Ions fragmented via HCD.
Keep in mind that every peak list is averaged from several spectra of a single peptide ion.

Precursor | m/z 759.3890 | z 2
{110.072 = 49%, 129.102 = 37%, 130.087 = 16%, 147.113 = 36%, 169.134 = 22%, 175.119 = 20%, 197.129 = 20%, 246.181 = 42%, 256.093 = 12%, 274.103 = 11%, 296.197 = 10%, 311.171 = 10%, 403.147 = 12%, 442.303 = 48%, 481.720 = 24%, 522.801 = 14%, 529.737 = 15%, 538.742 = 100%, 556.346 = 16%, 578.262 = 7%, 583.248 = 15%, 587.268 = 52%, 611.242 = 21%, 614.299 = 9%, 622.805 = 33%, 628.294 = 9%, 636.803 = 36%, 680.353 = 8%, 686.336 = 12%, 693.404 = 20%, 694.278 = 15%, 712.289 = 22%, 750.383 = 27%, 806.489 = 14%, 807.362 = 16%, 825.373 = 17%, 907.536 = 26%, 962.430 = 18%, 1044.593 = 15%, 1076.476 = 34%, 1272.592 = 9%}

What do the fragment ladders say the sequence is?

The precursor is at m/z 759.3890, its charge is 2+, and its neutral mass is 1516.763 Da.

Reading from the C-terminal end, the y series starts at water plus a proton (19.018):
y1 147.113: +128.095 = K
y2 246.181: +99.068 = V
y4 442.303: +196.122 = possibly P + V
y5 556.346: +114.043 = N
y6 693.404: +137.058 = H
y7 806.489: +113.085 = L/I
y8 907.536: +101.047 = T
y9 1044.593: +137.057 = H
Delta (MH+ - last y): 473.18 = an open gap

b-ion series, N-terminus onward, starting at 1.007 (a proton):
b 274.103: +273.096 = possibly S + W
b 403.147: +129.044 = E
b 611.242: +208.095 = possibly A + H
b 712.289: +101.047 = T
b 825.373: +113.084 = L/I
b 962.430: +137.057 = H
b 1076.476: +114.046 = N
b 1272.592: +196.116 = possibly P + V
From the last b ion to the whole peptide (MH+, less water): 227.17 = possibly K + V

Between the cleavages of b 403.147 and y 1044.593, by the precursor mass: 71.04 = A

Together the steps give [gap 273.096]EAHTLHN[gap 196.116]VK, with each open stretch written as its mass. Each L may be isoleucine.

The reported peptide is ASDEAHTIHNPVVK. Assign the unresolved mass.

ASD accounts for the 273.096 gap (calc. 273.096).
PV accounts for the 196.116 gap (calc. 196.121).
Calculated mass 1516.763 Da; observed 1516.763 Da.

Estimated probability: 99%
Explained peaks: [(110.07, "imm H"), (129.10, "y1-H2O"), (130.09, "y1-NH3"), (147.11, "y1"), (169.13, "internal PV-CO"), (197.13, "internal PV"), (246.18, "y2"), (256.09, "b3-H2O"), (274.10, "b3"), (296.20, "internal PVV"), (311.17, "internal NPV"), (403.15, "b4"), (442.30, "y4"), (481.72, "b9++"), (522.80, "y9++"), (529.74, "b10-H2O++"), (538.74, "b10++"), (556.35, "y5"), (578.26, "b11-H2O++"), (583.25, "a6"), (587.27, "b11++"), (611.24, "b6"), (628.29, "b12-NH3++"), (636.80, "b12++"), (680.35, "y12++"), (686.34, "b13++"), (693.40, "y6"), (694.28, "b7-H2O"), (712.29, "b7"), (750.38, "precursor-H2O++"), (806.49, "y7"), (807.36, "b8-H2O"), (825.37, "b8"), (907.54, "y8"), (962.43, "b9"), (1044.59, "y9"), (1076.48, "b10"), (1272.59, "b12")]